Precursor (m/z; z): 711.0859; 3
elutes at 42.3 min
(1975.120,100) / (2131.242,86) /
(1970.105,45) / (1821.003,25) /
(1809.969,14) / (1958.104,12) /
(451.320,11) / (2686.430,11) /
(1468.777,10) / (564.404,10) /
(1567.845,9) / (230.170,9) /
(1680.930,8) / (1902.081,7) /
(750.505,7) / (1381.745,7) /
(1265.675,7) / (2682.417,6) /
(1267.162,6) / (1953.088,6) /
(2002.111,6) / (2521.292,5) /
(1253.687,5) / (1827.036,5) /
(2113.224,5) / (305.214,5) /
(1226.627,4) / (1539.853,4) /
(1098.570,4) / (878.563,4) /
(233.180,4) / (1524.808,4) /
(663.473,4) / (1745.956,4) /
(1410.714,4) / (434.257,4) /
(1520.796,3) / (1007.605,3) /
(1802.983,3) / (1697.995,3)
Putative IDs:
  [+304.2071]-EEEK[+304.2071]EQSVLK[+304.2071] - 0.99
Molecular formula: C75[13C]21H162N16[15N]6O30
Theoretical neutral mass: 2130.2354 Da
Mass error: +0.2 ppm
Backbone bonds with an ion: 7 of 9
From protein: Regulating synaptic membrane exocytosis protein 2 (Rims2, Q9JIS1)
Species: Rattus norvegicus
Order not shown by the fragments: E2-K4
Peak identities:
(1975.120,100) [n/a] / (2131.242,86) [parent] /
(1970.105,45) [n/a] / (1821.003,25) [n/a] /
(1809.969,14) [n/a] / (1958.104,12) [n/a] /
(451.320,11) [y1] / (2686.430,11) [n/a] /
(1468.777,10) [b7] / (564.404,10) [y2] /
(1567.845,9) [b8] / (230.170,9) [n/a] /
(1680.930,8) [b9] / (1902.081,7) [n/a] /
(750.505,7) [y4] / (1381.745,7) [b6] /
(1265.675,7) [n/a] / (2682.417,6) [n/a] /
(1267.162,6) [n/a] / (1953.088,6) [n/a] /
(2002.111,6) [n/a] / (2521.292,5) [n/a] /
(1253.687,5) [b5] / (1827.036,5) [n/a] /
(2113.224,5) [n/a] / (305.214,5) [cleaved tag] /
(1226.627,4) [n/a] / (1539.853,4) [a8] /
(1098.570,4) [n/a] / (878.563,4) [y5] /
(233.180,4) [n/a] / (1524.808,4) [n/a] /
(663.473,4) [y3] / (1745.956,4) [n/a] /
(1410.714,4) [n/a] / (434.257,4) [b1] /
(1520.796,3) [n/a] / (1007.605,3) [y6] /
(1802.983,3) [n/a] / (1697.995,3) [y9]

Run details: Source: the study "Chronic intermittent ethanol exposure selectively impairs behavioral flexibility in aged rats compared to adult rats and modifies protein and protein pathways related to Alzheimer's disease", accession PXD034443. Taxonomy: Rattus norvegicus. Recorded for this sample: material: hippocampus; time: young adult (8 weeks old at start); tmt mix: ethanol gavage and water gavage rats; fraction: 19. The protease used was trypsin. Mass spectrometer: Q Exactive HF.